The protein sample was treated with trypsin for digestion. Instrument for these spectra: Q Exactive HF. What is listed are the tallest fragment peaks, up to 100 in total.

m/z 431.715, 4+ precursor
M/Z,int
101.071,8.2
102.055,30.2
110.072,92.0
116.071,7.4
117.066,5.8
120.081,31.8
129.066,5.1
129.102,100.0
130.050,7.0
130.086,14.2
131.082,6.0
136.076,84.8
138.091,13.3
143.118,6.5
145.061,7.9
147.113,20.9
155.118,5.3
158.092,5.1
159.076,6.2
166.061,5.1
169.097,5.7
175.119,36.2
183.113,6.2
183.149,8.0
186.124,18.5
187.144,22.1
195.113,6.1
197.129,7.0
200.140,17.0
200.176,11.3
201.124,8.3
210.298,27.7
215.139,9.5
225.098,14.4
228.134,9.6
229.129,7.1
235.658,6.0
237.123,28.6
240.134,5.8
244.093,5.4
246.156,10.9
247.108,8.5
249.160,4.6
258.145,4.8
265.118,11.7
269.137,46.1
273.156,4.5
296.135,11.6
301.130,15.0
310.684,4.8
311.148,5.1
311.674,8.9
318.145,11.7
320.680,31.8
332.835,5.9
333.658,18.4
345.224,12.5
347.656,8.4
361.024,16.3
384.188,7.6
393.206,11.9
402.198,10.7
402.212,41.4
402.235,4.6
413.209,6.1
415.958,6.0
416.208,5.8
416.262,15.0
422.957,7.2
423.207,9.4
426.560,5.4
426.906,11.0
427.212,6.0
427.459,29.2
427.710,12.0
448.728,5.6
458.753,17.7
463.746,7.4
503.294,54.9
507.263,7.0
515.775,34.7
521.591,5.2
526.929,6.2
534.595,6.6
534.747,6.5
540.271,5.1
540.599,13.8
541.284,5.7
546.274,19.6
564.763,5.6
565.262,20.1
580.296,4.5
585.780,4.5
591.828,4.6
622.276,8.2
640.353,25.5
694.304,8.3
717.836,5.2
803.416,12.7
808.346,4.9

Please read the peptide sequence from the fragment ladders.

The precursor, m/z 431.715 with charge state 4+, has neutral mass 1722.831 Da.

y series read C-terminus first; origin at water plus a proton (19.018):
y1 175.119: +156.101 = R
y2 246.156: +71.037 = A
y3 345.224: +99.068 = V
y4 416.262: +71.038 = A
y5 503.294: +87.032 = S
y6 640.353: +137.059 = H
y7 803.416: +163.063 = Y
Remainder from the last y ion to MH+: 920.42 = an unassigned stretch

Start at 1.007 (a proton) and follow the b series from the N-terminus:
b2 145.061: +144.054 = a gap, perhaps G + S
b3 273.156: +128.095 = K
b4 402.198: +129.042 = E
b5 565.262: +163.064 = Y
b6 694.304: +129.042 = E
b7 808.346: +114.042 = N

Across the two ladders, b 808.346 to the complement of y 803.416: 113.08 = L/I

These steps get as far as [144.054 Da]KEYENLYHSAVAR, leaving the gaps open. L is written for L/I.

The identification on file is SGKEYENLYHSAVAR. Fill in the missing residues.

The gap of 144.054 is SG, calculated 144.053.
The peptide's calculated mass is 1722.833 Da.

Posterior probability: 99%
Annotated peaks: 110.072 (Imm-H), 136.076 (Imm-Y), 503.294 (y(5)), 402.212 (y(7)^2+), 175.119 (y(1)), 515.775 (y(9)^2+), 320.680 (y(6)^2+), 102.055 (Imm-E), 427.459 (parent-NH3^4+), 640.353 (y(6)), 565.262 (b(5)), 546.274 (y(14)^3+), 186.124 (internal GK), 458.753 (y(8)^2+), 200.140 (internal NL-CO), 416.262 (y(4)), 301.130 (internal YH), 225.098 (internal HS), 803.416 (y(7)), 345.224 (y(3)), 427.710 (parent-NH3^4+ isotope), 393.206 (y(7)-H2O^2+), 296.135 (internal HSA), 246.156 (y(2)), 402.198 (b(4)), 228.134 (internal NL), 311.674 (y(6)-H2O^2+), 347.656 (b(6)^2+), 694.304 (b(6)), 145.061 (b(2)), 384.188 (b(4)-H2O), 229.129 (y(2)-NH3), 507.263 (y(9)-NH3^2+), 159.076 (internal SA), 427.212 (parent-H2O^4+), 131.082 (internal SA-CO), 117.066 (a(2)), 240.134 (internal KE-H2O), 244.093 (internal EN), 717.836 (y(12)-NH3^2+), 158.092 (y(1)-NH3), 808.346 (b(7)), 258.145 (internal KE), 273.156 (b(3)), 580.296 (y(10)^2+)